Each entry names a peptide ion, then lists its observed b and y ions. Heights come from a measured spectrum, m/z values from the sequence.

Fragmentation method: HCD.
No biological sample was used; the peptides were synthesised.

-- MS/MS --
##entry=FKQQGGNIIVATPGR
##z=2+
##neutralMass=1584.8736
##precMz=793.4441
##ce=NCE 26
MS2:
175.1190:8 [y1]
276.1707:58 [b2]
329.1932:100 [y3]
404.2292:53 [b3]
430.2408:55 [y4]
501.2780:68 [y5]
532.2878:14 [b4]
589.3093:7 [b5]
600.3464:67 [y6]
646.3307:2 [b6]
655.8624:26 [y13^2]
713.4304:57 [y7]
719.9099:37 [y14^2]
760.3737:8 [b7]
826.5145:18 [y8]
873.4577:16 [b8]
940.5574:12 [y9]
986.5418:20 [b9]
997.5789:22 [y10]
1054.6003:89 [y11]
1085.6102:23 [b10]
1156.6473:22 [b11]
1182.6589:73 [y12]
1257.6949:25 [b12]
1310.7175:50 [y13]

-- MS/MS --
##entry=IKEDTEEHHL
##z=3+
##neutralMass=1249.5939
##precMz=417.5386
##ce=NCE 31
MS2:
132.1019:10 [y1]
242.1863:5 [b2]
268.1348:10 [y4^2]
269.1608:73 [y2]
383.1799:12 [y6^2]
406.2197:34 [y3]
440.6934:10 [y7^2]
486.2558:10 [b4]
505.2147:18 [y8^2]
535.2623:26 [y4]
560.2569:14 [b9^2]
569.2622:100 [y9^2]
664.3049:11 [y5]
765.3526:17 [y6]
880.3795:16 [y7]
1009.4221:8 [y8]

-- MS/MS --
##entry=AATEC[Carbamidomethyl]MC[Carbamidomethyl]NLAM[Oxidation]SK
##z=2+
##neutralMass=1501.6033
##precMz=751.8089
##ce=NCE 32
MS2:
143.0815:45 [b2]
147.1128:20 [y1]
234.1448:64 [y2]
244.1292:50 [b3]
373.1718:14 [b4]
381.1802:80 [y3]
420.1911:2 [y7^2]
452.2173:100 [y4]
485.7114:3 [y8^2]
533.2025:7 [b5]
565.3014:33 [y5]
565.7267:29 [y9^2]
630.2480:3 [y10^2]
664.2429:3 [b6]
679.3444:44 [y6]
680.7719:4 [y11^2]
824.2736:2 [b7]
839.3750:93 [y7]
938.3165:2 [b8]
970.4155:75 [y8]
1051.4005:6 [b9]
1122.4376:2 [b10]
1130.4462:85 [y9]
1259.4888:23 [y10]
1360.5364:12 [y11]

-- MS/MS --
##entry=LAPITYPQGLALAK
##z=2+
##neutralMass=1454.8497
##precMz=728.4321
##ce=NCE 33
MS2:
147.1128:5 [y1]
185.1284:6 [b2]
218.1499:8 [y2]
282.1812:9 [b3]
331.2340:3 [y3]
395.2653:2 [b4]
399.2476:8 [y8^2]
402.2711:8 [y4]
480.7793:2 [y9^2]
515.3552:1 [y5]
572.3766:9 [y6]
636.3715:26 [y12^2]
659.3763:1 [b6]
671.8901:1 [y13^2]
700.4352:3 [y7]
797.4880:100 [y8]
941.5091:3 [b9]
960.5513:31 [y9]
1054.5931:2 [b10]
1061.5990:71 [y10]
1174.6830:10 [y11]
1271.7358:9 [y12]

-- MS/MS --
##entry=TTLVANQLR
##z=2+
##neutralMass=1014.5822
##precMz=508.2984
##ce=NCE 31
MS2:
203.1026:29 [b2]
288.2030:4 [y2]
301.1745:1 [y5^2]
316.1867:13 [b3]
350.7086:3 [y6^2]
407.2507:5 [y7^2]
415.2551:4 [b4]
416.2616:5 [y3]
530.3045:22 [y4]
601.3416:100 [y5]
700.4100:77 [y6]
813.4941:57 [y7]
914.5418:2 [y8]

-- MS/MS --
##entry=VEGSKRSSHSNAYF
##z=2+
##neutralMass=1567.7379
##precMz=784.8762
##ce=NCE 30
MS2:
166.0863:3 [y1]
229.1183:6 [b2]
329.1496:12 [y2]
484.7491:5 [b9^2]
528.2651:7 [b10^2]
585.2865:38 [b11^2]
620.8051:97 [b12^2]
670.8207:32 [y12^2]
702.3367:100 [b13^2]
735.3420:9 [y13^2]
738.3206:5 [y6]
831.4319:4 [b8]
968.4908:18 [b9]
1240.6029:6 [b12]
1340.6342:5 [y12]

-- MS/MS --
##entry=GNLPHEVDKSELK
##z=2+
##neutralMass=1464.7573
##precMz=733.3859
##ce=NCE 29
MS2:
147.1128:15 [y1]
172.0717:19 [b2]
260.1969:19 [y2]
285.1557:8 [b3]
519.2674:4 [b5]
542.7853:15 [y9^2]
591.3117:100 [y10^2]
603.7911:4 [b11^2]
604.3665:12 [y5]
647.8537:15 [y11^2]
648.3100:4 [b6]
660.3331:4 [b12^2]
719.3934:4 [y6]
747.3784:8 [b7]
818.4618:8 [y7]
862.4053:8 [b8]
947.5044:15 [y8]
1084.5634:12 [y9]
1181.6161:31 [y10]
1206.5750:12 [b11]
1319.6591:8 [b12]

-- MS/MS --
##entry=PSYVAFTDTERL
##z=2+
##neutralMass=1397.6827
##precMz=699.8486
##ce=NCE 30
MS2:
132.1019:3 [y1]
185.0921:30 [b2]
288.2030:5 [y2]
348.1554:56 [b3]
417.2456:2 [y3]
447.2238:24 [b4]
633.3203:11 [y5]
634.3013:5 [b11^2]
665.3293:5 [b6]
734.3679:29 [y6]
881.4363:59 [y7]
952.4734:100 [y8]
1051.5419:36 [y9]
1214.6052:23 [y10]
1301.6372:23 [y11]

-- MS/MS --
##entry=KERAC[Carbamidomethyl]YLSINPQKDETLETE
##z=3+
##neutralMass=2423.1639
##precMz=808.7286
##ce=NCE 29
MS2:
148.0604:49 [y1]
249.1081:100 [y2]
323.1605:1 [b5^2]
378.1507:6 [y3]
404.6922:5 [b6^2]
414.2459:2 [b3]
461.2342:16 [b7^2]
504.7502:23 [b8^2]
561.2922:15 [b9^2]
595.2828:6 [y10^2]
618.3137:29 [b10^2]
645.3137:4 [b5]
652.3043:1 [y11^2]
666.8401:2 [b11^2]
730.8694:3 [b12^2]
794.9169:4 [b13^2]
808.9043:14 [y14^2]
852.4303:8 [b14^2]
916.9516:11 [b15^2]
921.4611:16 [b7]
964.4470:5 [y8]
967.4755:21 [b16^2]
1008.4931:12 [b8]
1024.0175:25 [b17^2]
1088.5388:36 [b18^2]
1121.5771:15 [b9]
1139.0626:3 [b19^2]
1189.5583:12 [y10]
1235.6201:28 [b10]
1303.6012:3 [y11]
1460.7314:2 [b12]

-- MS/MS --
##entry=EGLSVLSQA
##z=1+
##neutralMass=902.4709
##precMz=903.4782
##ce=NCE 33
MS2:
187.0713:52 [b2]
218.1135:67 [y2]
300.1554:100 [b3]
305.1456:60 [y3]
387.1874:73 [b4]
418.2296:40 [y4]
486.2558:75 [b5]
517.2980:10 [y5]
599.3399:25 [b6]
604.3301:5 [y6]
686.3719:12 [b7]
814.4305:5 [b8]

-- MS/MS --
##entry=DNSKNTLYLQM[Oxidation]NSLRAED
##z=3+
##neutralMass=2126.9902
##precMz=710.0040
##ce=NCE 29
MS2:
134.0448:17 [y1]
230.0771:31 [b2]
317.1092:14 [b3]
334.1245:12 [y3]
387.1931:9 [b7^2]
445.2041:10 [b4]
468.7247:11 [b8^2]
490.2256:48 [y4]
525.2667:10 [b9^2]
540.2429:16 [y9^2]
559.2471:20 [b5]
596.7850:10 [y10^2]
603.3097:48 [y5]
660.2947:43 [b6]
662.8137:11 [b11^2]
690.3417:28 [y6]
773.3788:87 [b7]
804.3846:100 [y7]
897.9438:14 [b15^2]
906.4515:9 [y15^2]
933.4623:20 [b16^2]
936.4421:84 [b8]
951.4200:94 [y8]
1049.5262:23 [b9]
1079.4786:46 [y9]
1192.5626:12 [y10]
1355.6260:8 [y11]

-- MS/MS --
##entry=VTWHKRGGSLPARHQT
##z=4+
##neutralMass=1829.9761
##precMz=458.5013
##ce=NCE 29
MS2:
120.0655:9 [y1]
201.1234:17 [b2]
248.1241:4 [y2]
355.1906:24 [y6^2]
385.1830:2 [y3]
393.8829:2 [y11^3]
411.7327:1 [y7^2]
430.9070:4 [b12^3]
433.2432:10 [b7^2]
436.5812:8 [y12^3]
461.7539:11 [b8^2]
482.2675:43 [y13^3]
482.9407:17 [b13^3]
505.2700:7 [b9^2]
512.2701:12 [y10^2]
528.6271:32 [b14^3]
541.2841:3 [y4]
544.2939:97 [y14^3]
561.8120:10 [b10^2]
571.3132:10 [b15^3]
577.9765:100 [y15^3]
590.3207:4 [y11^2]
612.3212:5 [y5]
645.8569:2 [b12^2]
654.3682:16 [y12^2]
709.3740:24 [y6]
722.8976:22 [y13^2]
723.9075:9 [b13^2]
792.4370:1 [b14^2]
815.9373:2 [y14^2]
922.5006:2 [b8]
1023.5330:2 [y10]

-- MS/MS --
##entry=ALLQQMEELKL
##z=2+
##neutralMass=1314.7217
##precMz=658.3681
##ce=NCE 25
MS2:
132.1019:6 [y1]
185.1284:73 [b2]
260.1969:75 [y2]
298.2125:35 [b3]
373.2809:22 [y3]
426.2711:20 [b4]
502.3235:19 [y4]
509.7655:24 [y8^2]
554.3297:19 [b5]
566.3076:100 [y9^2]
592.8208:11 [b10^2]
622.8496:10 [y10^2]
631.3661:25 [y5]
685.3702:15 [b6]
762.4066:45 [y6]
814.4128:7 [b7]
890.4652:81 [y7]
943.4553:31 [b8]
1018.5237:96 [y8]
1056.5394:44 [b9]
1131.6078:69 [y9]

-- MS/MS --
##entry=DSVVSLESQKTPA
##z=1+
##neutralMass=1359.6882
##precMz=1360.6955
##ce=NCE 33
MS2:
187.1077:21 [y2]
203.0663:3 [b2]
288.1554:7 [y3]
302.1347:37 [b3]
401.2031:36 [b4]
416.2504:15 [y4]
488.2351:27 [b5]
601.3192:16 [b6]
631.3409:8 [y6]
730.3618:30 [b7]
760.3835:5 [y7]
817.3938:10 [b8]
873.4677:8 [y8]
945.4524:5 [b9]
960.4996:4 [y9]
1059.5681:7 [y10]
1073.5474:6 [b10]
1174.5950:100 [b11]
1271.6478:2 [b12]